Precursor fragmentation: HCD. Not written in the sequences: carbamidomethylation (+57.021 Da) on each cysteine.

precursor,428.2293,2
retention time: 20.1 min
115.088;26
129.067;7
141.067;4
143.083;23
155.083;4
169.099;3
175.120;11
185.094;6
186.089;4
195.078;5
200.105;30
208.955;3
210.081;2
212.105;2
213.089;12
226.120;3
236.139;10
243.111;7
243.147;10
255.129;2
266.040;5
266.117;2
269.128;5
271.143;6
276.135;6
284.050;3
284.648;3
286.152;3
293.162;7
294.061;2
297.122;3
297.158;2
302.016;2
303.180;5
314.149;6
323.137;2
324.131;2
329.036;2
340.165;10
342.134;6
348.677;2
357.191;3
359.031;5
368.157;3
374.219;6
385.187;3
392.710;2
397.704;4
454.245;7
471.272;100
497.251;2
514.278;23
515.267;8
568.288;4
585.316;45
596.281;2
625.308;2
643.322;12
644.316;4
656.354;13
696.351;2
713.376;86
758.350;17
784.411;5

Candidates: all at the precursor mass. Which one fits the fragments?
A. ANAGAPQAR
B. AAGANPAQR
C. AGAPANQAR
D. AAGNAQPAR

B, peptide AAGANPAQR.

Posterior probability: 0.99
Assigned peaks:
m/z 175.120: y1
m/z 303.180: y2
m/z 374.219: y3
m/z 471.272: y4
m/z 236.139: y4^2
m/z 585.316: y5
m/z 293.162: y5^2
m/z 656.354: y6
m/z 713.376: y7
m/z 357.191: y7^2
m/z 784.411: y8
m/z 392.710: y8^2
m/z 143.083: b2
m/z 200.105: b3
m/z 271.143: b4
m/z 385.187: b5
m/z 286.152: y2-NH3
m/z 454.245: y4-NH3
m/z 568.288: y5-NH3
m/z 284.648: y5-NH3^2
m/z 696.351: y7-NH3
m/z 348.677: y7-NH3^2
m/z 368.157: b5-NH3
m/z 115.088: a2
m/z 243.147: a4
m/z 129.067: AG internal
m/z 169.099: PA internal
m/z 186.089: AN internal
m/z 212.105: NP internal
m/z 243.111: GAN internal
m/z 297.158: PAQ internal
m/z 314.149: AGAN internal
m/z 340.165: GANP internal